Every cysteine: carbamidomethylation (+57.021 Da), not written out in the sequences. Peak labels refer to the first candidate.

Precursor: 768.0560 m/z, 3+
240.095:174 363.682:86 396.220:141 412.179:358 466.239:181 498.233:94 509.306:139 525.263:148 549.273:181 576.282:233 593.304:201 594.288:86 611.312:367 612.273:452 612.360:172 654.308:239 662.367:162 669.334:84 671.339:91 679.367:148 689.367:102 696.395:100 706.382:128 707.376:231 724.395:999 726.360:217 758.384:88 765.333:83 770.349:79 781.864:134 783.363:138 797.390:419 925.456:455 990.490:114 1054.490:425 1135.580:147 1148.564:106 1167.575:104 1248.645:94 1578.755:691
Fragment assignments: 724.40 b7, 1578.76 y13, 925.46 y7, 1054.49 y8, 797.39 y6, 611.31 b6, 412.18 internal PEGQ, 654.31 internal PEGQLE, 707.38 b7-NH3, 726.36 y5, 593.30 b6-H2O, 466.24 y3, 549.27 y4-CH4SO, 525.26 internal PEGQL, 1135.58 b11, 396.22 internal GPQL, 706.38 b7-H2O, 990.49 b10-NH3, 1167.58 y9, 498.23 b5, 1248.65 b12, 363.68 y5^2, 594.29 b6-NH3
Proposed sequence: SQGPQLIPEGQLEQALM[Oxidation]YQR
Conf.: 90%
Also possible: n/a
Mods: oxidation on M17
Chemical formula: C99H160N28O33S
Error: +1.7 ppm
Intensity explained: 71%
Cleavages seen: 9 of 19
Observed mass: 2301.146 Da
Order not shown by the fragments: S1-Q5, P8-Q11, L16-M17, Y18-R20

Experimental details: Proteolysis was carried out with trypsin. The instrument was timsTOF Pro.